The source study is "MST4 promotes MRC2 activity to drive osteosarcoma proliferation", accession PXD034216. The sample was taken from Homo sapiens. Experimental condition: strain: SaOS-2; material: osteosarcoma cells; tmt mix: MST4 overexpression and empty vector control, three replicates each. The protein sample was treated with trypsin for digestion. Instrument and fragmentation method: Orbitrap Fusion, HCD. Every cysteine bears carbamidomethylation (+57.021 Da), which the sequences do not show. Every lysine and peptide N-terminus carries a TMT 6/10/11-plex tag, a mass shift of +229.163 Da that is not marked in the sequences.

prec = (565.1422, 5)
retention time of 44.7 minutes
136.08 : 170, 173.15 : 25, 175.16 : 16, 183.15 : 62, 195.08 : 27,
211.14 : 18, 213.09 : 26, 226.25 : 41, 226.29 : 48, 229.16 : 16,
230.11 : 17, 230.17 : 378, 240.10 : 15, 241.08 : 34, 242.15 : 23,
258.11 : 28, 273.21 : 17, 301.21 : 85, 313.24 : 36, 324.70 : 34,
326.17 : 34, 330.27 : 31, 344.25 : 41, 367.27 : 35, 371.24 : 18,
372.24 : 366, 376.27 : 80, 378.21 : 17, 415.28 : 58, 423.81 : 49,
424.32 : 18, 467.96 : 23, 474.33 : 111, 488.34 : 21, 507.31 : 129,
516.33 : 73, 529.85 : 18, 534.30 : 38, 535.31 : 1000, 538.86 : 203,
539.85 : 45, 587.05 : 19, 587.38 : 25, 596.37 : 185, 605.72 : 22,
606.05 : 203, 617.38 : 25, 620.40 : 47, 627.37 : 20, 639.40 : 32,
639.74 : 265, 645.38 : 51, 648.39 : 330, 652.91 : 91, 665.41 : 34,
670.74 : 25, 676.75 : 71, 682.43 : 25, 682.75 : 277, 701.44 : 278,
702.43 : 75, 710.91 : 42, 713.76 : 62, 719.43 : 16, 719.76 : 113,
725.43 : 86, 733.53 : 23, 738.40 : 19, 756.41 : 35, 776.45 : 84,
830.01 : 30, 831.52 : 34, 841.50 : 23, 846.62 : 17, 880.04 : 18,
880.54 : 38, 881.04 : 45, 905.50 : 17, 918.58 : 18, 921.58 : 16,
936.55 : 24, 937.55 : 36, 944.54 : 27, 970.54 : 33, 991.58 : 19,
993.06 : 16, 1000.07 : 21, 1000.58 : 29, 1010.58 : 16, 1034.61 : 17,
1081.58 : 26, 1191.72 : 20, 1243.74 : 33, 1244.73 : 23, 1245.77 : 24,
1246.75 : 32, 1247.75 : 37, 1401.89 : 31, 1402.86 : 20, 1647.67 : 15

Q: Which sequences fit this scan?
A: AAYLQETGKPLDETLKK
Match probability: 99%

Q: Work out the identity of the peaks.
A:
* 535.31 = b3
* 230.17 = cleaved tag
* 372.24 = b2
* 648.39 = b4
* 701.44 = y8++
* 682.75 = y12+++
* 639.74 = y11+++
* 606.05 = y10+++
* 538.86 = y5++
* 596.37 = y6++
* 136.08 = imm(Y)
* 507.31 = a3
* 474.33 = y4++
* 652.91 = y7++
* 725.43 = y13+++
* 301.21 = b1
* 776.45 = b5
* 376.27 = y1
* 516.33 = int(TGK)
* 183.15 = int(PL-CO)
* 415.28 = int(GK)
* 645.38 = int(ETGK)
* 423.81 = y3++
* 620.40 = a4
* 710.91 = b9++
* 344.25 = a2
* 367.27 = y2++
* 326.17 = int(PLD)
* 258.11 = int(QE)
* 733.53 = y2
* 467.96 = y8+++
* 242.15 = int(LQ)
* 1191.72 = y6
* 587.05 = y9+++
* 211.14 = int(PL)
* 529.85 = y5-H2O++
* 846.62 = y3
* 905.50 = b6
* 273.21 = a1
* 230.11 = int(QE-CO)
* 240.10 = int(QE-H2O)

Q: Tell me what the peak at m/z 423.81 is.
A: m/z 423.81 is labelled y3++, which refers to the last 3 residues (LKK), charge 2+.